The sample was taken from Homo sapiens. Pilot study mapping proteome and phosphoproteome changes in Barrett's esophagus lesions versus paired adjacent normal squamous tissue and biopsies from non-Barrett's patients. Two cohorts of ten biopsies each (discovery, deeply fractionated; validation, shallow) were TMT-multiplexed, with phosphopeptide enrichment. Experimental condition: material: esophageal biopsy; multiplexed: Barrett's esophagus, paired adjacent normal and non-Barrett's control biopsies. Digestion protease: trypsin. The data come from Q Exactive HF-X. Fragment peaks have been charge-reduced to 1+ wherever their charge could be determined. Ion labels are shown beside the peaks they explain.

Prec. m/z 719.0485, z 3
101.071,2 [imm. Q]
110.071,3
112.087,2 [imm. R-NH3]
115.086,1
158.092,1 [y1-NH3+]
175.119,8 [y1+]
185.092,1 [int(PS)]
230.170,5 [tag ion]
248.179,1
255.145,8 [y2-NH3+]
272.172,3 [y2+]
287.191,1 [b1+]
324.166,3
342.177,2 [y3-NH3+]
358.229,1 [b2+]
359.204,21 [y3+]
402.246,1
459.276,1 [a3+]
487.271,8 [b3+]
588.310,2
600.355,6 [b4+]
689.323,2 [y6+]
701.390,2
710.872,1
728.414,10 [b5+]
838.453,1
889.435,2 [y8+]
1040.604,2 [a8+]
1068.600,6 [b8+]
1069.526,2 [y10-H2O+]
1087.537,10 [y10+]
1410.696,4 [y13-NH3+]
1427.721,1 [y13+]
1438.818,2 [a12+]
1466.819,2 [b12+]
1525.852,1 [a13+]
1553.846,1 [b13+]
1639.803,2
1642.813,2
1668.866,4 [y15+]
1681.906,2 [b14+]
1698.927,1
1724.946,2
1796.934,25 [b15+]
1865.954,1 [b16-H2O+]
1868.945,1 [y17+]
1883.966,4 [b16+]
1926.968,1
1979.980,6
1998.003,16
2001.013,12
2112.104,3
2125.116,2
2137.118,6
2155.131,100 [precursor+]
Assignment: [TMT6plex]-GAELQPSRPTSLSQDSPR
Reliability: 0.99
Modified residues: a TMT 6/10/11-plex tag on the N-terminus | Elemental formula: C87[13C]4H152N27[15N]O32 | Error: +0.2 ppm | Taxon: Homo sapiens | Order taken from the database: P6-R8, P9-T10, S11-L12